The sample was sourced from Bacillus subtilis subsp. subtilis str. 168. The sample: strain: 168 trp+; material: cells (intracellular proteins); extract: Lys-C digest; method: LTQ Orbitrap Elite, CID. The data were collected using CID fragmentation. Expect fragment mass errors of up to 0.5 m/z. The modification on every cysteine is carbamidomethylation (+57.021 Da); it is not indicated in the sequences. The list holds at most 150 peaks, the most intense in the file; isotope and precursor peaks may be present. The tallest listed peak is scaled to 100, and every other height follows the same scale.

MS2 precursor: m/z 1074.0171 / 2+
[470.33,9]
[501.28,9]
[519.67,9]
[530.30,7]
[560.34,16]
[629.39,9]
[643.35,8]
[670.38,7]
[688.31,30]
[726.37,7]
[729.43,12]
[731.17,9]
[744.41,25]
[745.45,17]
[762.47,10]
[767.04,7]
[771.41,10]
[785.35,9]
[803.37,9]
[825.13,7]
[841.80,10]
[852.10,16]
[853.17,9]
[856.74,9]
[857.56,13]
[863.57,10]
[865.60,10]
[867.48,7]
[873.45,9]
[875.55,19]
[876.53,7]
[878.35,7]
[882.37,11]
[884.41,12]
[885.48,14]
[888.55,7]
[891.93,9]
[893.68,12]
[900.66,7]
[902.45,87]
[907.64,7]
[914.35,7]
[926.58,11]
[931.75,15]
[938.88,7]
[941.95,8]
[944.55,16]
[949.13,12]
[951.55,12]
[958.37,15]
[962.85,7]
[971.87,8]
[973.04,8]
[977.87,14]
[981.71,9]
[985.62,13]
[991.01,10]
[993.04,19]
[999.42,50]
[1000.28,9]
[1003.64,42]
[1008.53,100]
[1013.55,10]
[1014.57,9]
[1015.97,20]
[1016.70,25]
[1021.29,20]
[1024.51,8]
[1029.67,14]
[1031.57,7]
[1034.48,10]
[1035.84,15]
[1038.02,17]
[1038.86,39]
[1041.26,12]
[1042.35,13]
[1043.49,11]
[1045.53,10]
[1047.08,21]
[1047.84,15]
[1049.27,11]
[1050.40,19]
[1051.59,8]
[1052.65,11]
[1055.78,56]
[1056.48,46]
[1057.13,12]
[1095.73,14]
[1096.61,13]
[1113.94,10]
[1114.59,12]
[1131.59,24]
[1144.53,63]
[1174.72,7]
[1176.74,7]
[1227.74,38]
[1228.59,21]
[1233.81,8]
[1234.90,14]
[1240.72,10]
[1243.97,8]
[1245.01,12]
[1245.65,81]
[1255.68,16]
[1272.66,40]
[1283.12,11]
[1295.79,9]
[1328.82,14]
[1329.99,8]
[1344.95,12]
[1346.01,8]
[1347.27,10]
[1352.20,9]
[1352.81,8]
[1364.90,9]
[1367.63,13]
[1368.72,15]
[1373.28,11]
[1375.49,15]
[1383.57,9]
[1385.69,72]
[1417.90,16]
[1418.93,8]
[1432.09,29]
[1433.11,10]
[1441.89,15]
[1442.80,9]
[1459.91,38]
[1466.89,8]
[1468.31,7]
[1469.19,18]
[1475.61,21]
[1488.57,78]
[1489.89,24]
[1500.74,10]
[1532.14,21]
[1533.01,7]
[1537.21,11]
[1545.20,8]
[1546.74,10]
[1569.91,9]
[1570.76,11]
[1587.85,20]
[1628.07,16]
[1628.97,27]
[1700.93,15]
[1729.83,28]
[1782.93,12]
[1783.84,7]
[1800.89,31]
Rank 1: MSDLLQDVNQQLDQTANTL, confident
PTMs: none
Calculated mass: 2146.0212 Da
Precursor mass error: -0.7 ppm
Cleavages seen: 12 of 18
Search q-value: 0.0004
Protein match: Protein YukE (yukE, C0SP85)
Species: Bacillus subtilis
Cleavage: one end was not made by the enzyme
Peak annotations: {"501.28": "y5-H2O", "560.34": "b5", "629.39": "y6-H2O", "670.38": "b6-H2O", "688.31": "b6", "744.41": "y7-H2O", "762.47": "y7", "785.35": "b7-H2O", "803.37": "b7", "875.55": "y8", "876.53": "y8 13C", "884.41": "b8-H2O", "885.48": "b8-NH3", "902.45": "b8", "1003.64": "y9", "1114.59": "y10-NH3", "1131.59": "y10", "1144.53": "b10", "1245.65": "y11", "1272.66": "b11", "1368.72": "b12-NH3", "1385.69": "b12", "1459.91": "y13", "1500.74": "b13", "1570.76": "y14-NH3", "1587.85": "y14", "1700.93": "y15", "1729.83": "b15", "1800.89": "b16"}